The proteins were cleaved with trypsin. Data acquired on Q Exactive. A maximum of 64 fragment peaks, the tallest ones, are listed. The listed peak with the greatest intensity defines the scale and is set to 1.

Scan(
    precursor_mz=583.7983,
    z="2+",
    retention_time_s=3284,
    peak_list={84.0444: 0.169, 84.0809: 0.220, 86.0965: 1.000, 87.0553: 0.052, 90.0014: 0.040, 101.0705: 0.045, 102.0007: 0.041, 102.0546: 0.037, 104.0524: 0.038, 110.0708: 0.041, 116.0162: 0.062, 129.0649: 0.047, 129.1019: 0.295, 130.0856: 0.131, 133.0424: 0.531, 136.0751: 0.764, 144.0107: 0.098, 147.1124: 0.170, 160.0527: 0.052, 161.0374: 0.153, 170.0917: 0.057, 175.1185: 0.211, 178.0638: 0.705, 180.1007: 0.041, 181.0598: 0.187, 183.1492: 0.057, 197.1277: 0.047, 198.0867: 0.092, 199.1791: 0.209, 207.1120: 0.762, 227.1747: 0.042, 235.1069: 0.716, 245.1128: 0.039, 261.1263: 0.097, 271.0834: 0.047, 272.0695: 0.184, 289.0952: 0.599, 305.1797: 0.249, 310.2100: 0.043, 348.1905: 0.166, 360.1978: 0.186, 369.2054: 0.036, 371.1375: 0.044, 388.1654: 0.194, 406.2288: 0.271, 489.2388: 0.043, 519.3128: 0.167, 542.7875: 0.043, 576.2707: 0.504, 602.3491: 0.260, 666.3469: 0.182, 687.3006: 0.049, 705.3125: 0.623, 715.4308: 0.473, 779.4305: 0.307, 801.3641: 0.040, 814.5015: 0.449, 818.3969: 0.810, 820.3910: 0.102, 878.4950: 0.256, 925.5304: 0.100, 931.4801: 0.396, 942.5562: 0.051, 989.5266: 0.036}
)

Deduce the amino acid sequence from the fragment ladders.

The precursor ion at m/z 583.7983 carries charge 2+, so its neutral mass is 1165.582 Da.

y ladder (C-terminus first), start = water + proton (19.018):
y1 147.1124: +128.0946 = K
y3 305.1797: +158.0673 = a gap, perhaps A + S, or G + T
y4 406.2288: +101.0491 = T
y5 519.3128: +113.0840 = L/I
y6 666.3469: +147.0341 = M(+15.99)
y7 779.4305: +113.0836 = L/I
y8 878.4950: +99.0645 = V
The last y ion falls 288.09 short of MH+, which corresponds to a gap, perhaps C(+57.02) + Q

b series, N-terminal end first, starting from the mass of a proton (1.007):
b2 289.0952: +288.0879 = a gap, perhaps C(+57.02) + Q
b3 388.1654: +99.0702 = V

That gives [288.0879]VLM[Oxidation]LT[158.0673]K; these steps do not settle the rest. Read L as L or I.

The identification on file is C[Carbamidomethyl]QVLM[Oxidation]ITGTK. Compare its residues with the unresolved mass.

- C[Carbamidomethyl]Q: calculated 288.089, observed 288.0879
- GT: calculated 158.069, observed 158.0673
Total: 1165.584 Da calculated, 1165.582 Da from the precursor.

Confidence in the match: very high, 99%
Assignments: 147.1124 (y1), 305.1797 (y3), 406.2288 (y4), 519.3128 (y5), 666.3469 (y6), 779.4305 (y7), 878.4950 (y8), 289.0952 (b2), 388.1654 (b3), 129.1019 (y1-18), 130.0856 (y1-17), 602.3491 (y6-64), 715.4308 (y7-64), 814.5015 (y8-64), 942.5562 (y9-64), 989.5266 (y9-17), 271.0834 (b2-18), 272.0695 (b2-17), 371.1375 (b3-17), 133.0424 (a1), 84.0444 (Q-17 immonium), 84.0809 (K-17 immonium), 86.0965 (L/I immonium), 101.0705 (Q immonium), 104.0524 (M immonium)